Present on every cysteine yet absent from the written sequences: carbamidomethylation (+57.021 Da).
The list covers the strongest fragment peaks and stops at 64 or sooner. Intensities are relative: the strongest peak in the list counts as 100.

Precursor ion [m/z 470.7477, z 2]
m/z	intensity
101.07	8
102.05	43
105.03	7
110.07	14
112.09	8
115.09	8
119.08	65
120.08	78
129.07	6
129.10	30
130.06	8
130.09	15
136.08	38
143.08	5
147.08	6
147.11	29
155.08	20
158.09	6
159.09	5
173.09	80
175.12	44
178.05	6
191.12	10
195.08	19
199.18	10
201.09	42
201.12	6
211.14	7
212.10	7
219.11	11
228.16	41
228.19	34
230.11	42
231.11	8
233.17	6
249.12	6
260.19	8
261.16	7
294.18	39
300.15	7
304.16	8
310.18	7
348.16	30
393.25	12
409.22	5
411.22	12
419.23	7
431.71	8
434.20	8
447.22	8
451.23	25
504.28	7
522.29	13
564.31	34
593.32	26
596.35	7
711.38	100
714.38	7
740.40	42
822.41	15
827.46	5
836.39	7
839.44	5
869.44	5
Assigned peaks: {"101.07": "Imm-Q", "102.05": "Imm-E", "112.09": "Imm-R-NH3", "120.08": "Imm-F", "158.09": "y1-NH3+", "175.12": "y1+", "212.10": "b2-H2O+", "230.11": "b2+", "304.16": "y2+", "411.22": "y6-H2O++", "434.20": "y3-NH3+", "451.23": "y3+", "564.31": "y4+", "711.38": "y5+", "822.41": "y6-NH3+", "839.44": "y6+"}
Sequences that fit:
1. TQFLFER	99%
Molecular formula: C44H65N11O12; Theoretical neutral mass: 939.4814 Da; Precursor mass error: -0.6 ppm; Matched intensity: 36%; Bonds covered: 6 of 6; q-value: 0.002; Taxon: Homo sapiens

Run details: The analysed material came from Homo sapiens. Digestion of the proteins employed trypsin. Acquired with HCD fragmentation.